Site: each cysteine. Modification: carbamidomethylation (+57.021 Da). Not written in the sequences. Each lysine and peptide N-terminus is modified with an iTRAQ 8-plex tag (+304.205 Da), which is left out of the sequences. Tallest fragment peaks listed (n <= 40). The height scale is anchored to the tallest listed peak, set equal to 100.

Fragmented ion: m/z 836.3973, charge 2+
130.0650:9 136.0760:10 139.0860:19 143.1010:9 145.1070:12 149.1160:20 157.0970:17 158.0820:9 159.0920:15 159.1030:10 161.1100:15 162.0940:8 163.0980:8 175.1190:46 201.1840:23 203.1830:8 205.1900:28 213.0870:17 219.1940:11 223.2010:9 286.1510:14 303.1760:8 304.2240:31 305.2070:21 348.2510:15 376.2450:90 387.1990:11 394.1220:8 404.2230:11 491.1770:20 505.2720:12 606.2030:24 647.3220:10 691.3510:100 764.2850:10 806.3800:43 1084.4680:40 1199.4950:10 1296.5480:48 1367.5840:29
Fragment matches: 136.0760 -> immonium Y; 159.0920 -> immonium W; 175.1190 -> y1+; 213.0870 -> internal PD; 286.1510 -> y2-NH3+; 303.1760 -> y2+; 348.2510 -> a1+; 376.2450 -> b1+; 387.1990 -> y3-NH3+; 394.1220 -> internal DYD; 404.2230 -> y3+; 491.1770 -> internal PDYD; 505.2720 -> y4+; 606.2030 -> internal PDYDD; 691.3510 -> y5+; 806.3800 -> y6+; 1084.4680 -> y8+; 1199.4950 -> y9+; 1296.5480 -> y10+
Candidate peptides: {"APDYDDWTTQR": "confident"}
Modifications: only the fixed ones
Elemental formula: C66[13C]7H106N19[15N]O25
Theoretical neutral mass: 1670.7843 Da
Share of listed intensity explained: 63%
Bonds covered: 9 of 10
Protein: Aminoacyl-transfer RNA synthetases class-II family profile domain-containing protein (PHATRDRAFT_44902, B7FW24)
Position in protein: 242-252
Protein's organism: Phaeodactylum tricornutum
Neutral mass: 1670.780 Da

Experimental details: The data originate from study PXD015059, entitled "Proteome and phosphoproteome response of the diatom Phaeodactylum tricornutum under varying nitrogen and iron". The biological source of the sample is Phaeodactylum tricornutum. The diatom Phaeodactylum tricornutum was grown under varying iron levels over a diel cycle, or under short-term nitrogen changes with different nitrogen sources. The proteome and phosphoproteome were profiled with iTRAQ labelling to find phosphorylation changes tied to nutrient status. Sample conditions: material: cells. Proteolytic enzyme: trypsin. MS used: LTQ Orbitrap Velos.